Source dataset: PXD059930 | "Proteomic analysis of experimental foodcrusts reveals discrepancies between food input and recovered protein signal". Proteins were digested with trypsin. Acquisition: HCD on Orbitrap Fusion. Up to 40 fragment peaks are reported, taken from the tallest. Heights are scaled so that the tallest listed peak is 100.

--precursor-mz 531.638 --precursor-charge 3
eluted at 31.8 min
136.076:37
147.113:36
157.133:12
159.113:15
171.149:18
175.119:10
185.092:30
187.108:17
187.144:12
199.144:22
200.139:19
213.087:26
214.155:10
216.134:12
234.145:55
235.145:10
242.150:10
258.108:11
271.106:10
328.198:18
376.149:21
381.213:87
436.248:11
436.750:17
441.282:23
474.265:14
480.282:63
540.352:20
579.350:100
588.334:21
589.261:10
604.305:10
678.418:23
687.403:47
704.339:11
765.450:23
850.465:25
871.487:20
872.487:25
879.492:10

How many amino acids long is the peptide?
Residue count: 15.

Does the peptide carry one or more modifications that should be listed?
Nope.

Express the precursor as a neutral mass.
1591.892 Da, i.e. (m/z − 1.00728) × 3.

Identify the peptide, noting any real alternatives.
AKQIVSSNSVVVFSK
Match probability: 0.99

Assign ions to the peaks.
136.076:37 unknown
147.113:36 y1
157.133:12 unknown
159.113:15 int. VS-CO
171.149:18 int. VV-CO
175.119:10 unknown
185.092:30 unknown
187.108:17 int. VS
187.144:12 unknown
199.144:22 int. VV
200.139:19 b2
213.087:26 unknown
214.155:10 int. QI-CO
216.134:12 y2-H2O
234.145:55 y2
235.145:10 unknown
242.150:10 int. QI
258.108:11 unknown
271.106:10 unknown
328.198:18 b3
376.149:21 unknown
381.213:87 y3
436.248:11 unknown
436.750:17 unknown
441.282:23 b4
474.265:14 unknown
480.282:63 y4
540.352:20 b5
579.350:100 y5
588.334:21 unknown
589.261:10 unknown
604.305:10 unknown
678.418:23 y6
687.403:47 unknown
704.339:11 unknown
765.450:23 y7
850.465:25 unknown
871.487:20 unknown
872.487:25 unknown
879.492:10 y8
Looks chimeric with: DPYVQEIAK, charge 2, m/z 531.78; its peaks: b2 213.09, b3 376.15, y5 588.33, y6 687.40, y7 850.47